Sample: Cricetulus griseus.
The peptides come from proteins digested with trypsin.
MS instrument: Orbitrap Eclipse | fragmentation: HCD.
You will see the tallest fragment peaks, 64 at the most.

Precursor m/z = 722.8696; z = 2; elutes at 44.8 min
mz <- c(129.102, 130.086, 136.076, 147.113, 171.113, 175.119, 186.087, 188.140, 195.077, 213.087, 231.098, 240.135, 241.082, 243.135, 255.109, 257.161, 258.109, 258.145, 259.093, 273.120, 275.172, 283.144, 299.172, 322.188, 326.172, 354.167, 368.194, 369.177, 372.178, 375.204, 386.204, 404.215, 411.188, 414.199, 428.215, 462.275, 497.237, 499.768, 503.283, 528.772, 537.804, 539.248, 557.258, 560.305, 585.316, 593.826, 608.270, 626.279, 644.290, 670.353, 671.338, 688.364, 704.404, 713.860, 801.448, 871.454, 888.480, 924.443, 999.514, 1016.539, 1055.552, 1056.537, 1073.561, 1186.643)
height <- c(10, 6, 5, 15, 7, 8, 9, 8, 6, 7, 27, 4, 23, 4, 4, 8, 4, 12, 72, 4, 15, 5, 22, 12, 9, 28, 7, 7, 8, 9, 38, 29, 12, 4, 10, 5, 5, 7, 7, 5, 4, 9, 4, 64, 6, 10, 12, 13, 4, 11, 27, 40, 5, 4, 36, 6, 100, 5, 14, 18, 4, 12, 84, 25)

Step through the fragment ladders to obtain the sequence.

The precursor is at m/z 722.8696, its charge is 2+, and its neutral mass is 1443.725 Da.

The y series is read from the C-terminus and starts from water plus a proton (19.018):
y1 147.113: +128.095 = K
y2 275.172: +128.059 = Q
y3 404.215: +129.043 = E
y4 503.283: +99.068 = V
y5 560.305: +57.022 = G
y6 688.364: +128.059 = Q
y7 801.448: +113.084 = L/I
y8 888.480: +87.032 = S
y9 1016.539: +128.059 = Q
y10 1073.561: +57.022 = G
y11 1186.643: +113.082 = L/I
Going from the last y ion to the whole peptide (MH+): 258.09 = maybe E + E

Stepping through the b ions from the N-terminus, beginning from a proton (1.007):
b2 259.093: +258.086 = maybe E + E
b3 372.178: +113.085 = L/I
b5 557.258: +185.080 = a gap that fits A + N, or G + Q (order open)
b6 644.290: +87.032 = S

Partial sequence: [gap 258.086]LGQSLQGVEQK. I and L are not distinguished.

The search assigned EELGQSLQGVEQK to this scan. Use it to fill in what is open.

EE accounts for the 258.086 gap (calc. 258.085).
Whole peptide: calculated 1443.721 Da, measured 1443.725.

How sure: high, 99%
Matched peaks: y1 = 147.113; y2 = 275.172; y3 = 404.215; y4 = 503.283; y5 = 560.305; y6 = 688.364; y7 = 801.448; y8 = 888.480; y9 = 1016.539; y10 = 1073.561; y11 = 1186.643; y11²⁺ = 593.826; b2 = 259.093; b3 = 372.178; b5 = 557.258; b6 = 644.290; y1-H2O = 129.102; y1-NH3 = 130.086; y2-H2O = 257.161; y2-NH3 = 258.145; y3-H2O = 386.204; y6-H2O = 670.353; y6-NH3 = 671.338; y8-NH3 = 871.454; y9-NH3 = 999.514; y9-H2O²⁺ = 499.768; y10-H2O = 1055.552; y10-NH3 = 1056.537; y10-NH3²⁺ = 528.772; y11-NH3²⁺ = 585.316; b2-H2O = 241.082; b3-H2O = 354.167; b4-H2O = 411.188; b5-H2O = 539.248; b6-H2O = 626.279; b9-H2O = 924.443; a2 = 231.098; precursor-H2O²⁺ = 713.860; LG internal = 171.113; GQ internal = 186.087; EL internal = 243.135; GQS-H2O internal = 255.109; EQ internal = 258.109; GQS internal = 273.120; LGQ internal = 299.172; QGVE internal = 414.199; ELGQ internal = 428.215